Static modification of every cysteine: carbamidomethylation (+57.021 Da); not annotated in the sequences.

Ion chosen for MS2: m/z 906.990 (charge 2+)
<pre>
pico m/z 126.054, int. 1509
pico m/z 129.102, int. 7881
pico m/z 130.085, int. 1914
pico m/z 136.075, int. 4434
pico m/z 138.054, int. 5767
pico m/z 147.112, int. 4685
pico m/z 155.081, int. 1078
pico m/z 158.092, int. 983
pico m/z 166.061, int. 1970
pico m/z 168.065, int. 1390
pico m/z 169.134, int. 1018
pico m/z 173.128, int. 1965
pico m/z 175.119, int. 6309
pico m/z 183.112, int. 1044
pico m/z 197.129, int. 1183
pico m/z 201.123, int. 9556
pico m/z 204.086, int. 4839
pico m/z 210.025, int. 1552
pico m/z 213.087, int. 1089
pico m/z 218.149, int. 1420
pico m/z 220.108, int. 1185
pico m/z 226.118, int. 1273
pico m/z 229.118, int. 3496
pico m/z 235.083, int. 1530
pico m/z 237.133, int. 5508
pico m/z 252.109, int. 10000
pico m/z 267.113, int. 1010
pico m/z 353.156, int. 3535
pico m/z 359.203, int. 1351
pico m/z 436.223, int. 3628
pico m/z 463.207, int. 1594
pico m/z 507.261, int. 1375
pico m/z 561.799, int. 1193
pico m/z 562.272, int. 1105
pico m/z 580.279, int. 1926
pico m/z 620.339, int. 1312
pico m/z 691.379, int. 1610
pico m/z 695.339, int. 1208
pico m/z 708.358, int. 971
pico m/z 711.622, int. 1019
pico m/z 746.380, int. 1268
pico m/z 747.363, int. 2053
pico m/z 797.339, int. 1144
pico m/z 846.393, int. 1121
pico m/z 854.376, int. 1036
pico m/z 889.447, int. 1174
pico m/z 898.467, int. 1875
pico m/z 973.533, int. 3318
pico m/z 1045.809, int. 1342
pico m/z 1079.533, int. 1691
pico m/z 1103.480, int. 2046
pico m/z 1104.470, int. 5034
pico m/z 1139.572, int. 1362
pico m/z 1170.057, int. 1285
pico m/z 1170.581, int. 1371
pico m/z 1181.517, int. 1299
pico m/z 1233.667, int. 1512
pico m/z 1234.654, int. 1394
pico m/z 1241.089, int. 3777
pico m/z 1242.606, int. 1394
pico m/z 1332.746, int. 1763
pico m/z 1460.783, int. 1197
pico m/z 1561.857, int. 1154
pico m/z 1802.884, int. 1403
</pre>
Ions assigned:
147.112,y1
218.149,y2
436.223,y4
507.261,y5
620.339,y6
691.379,y7
1233.667,y12
1332.746,y13
1561.857,y15
252.109,b2
353.156,b3
580.279,b5
561.799,b10 2+
129.102,y1-H2O
130.085,y1-NH3
201.123,y2-NH3
235.083,b2-NH3
463.207,b4-H2O
562.272,b5-H2O
898.467,parent-NH3 2+
Best match: NHTQVQSTLLALASMAK (prob. 0.99)
Formula: C77H133N23O25S; Calculated monoisotopic mass: 1811.9564 Da; Share of listed intensity explained: 41%; Cleavages seen: 10 of 16; Protein match: Calponin-1 (CNN1, P51911); Position in protein: 116-132; Order taken from the database: N1-H2, Q6-L10, S14-M15

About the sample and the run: The sample is from Homo sapiens. The sample: material: saphenous vein tissue; clinical group: normal saphenous vein; extract: 4 M guanidine hydrochloride extract. The experiment used HCD for fragmentation.